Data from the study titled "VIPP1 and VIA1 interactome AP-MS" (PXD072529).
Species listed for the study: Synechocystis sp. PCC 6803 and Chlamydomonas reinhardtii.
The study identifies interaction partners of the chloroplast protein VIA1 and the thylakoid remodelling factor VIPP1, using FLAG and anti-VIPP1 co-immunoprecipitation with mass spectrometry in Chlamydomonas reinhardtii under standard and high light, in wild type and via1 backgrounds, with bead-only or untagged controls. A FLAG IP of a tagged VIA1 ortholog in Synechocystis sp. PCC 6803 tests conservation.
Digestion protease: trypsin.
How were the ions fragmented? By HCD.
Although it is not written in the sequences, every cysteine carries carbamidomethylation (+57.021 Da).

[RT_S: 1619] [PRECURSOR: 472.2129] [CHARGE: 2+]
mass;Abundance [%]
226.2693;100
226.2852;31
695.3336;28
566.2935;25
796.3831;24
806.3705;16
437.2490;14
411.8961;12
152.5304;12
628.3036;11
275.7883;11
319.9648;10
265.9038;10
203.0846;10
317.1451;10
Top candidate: M[Oxidation]TEEVYR
Estimated probability: 99%
Close rivals: none
Elemental formula: C39H62N10O15S
Monoisotopic mass: 942.4117 Da
Precursor mass error: -0.5 ppm
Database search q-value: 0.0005
Source protein: phosphoribosylformylglycinamidine synthase (CHLRE_08g364800v5, A8J3Y6)
Protein positions: 229-235
Observed mass: 942.411 Da
Residues the ladder does not order: V5-R7
Labelled peaks:
y3	437.2490
y4	566.2935
y5	695.3336
y6	796.3831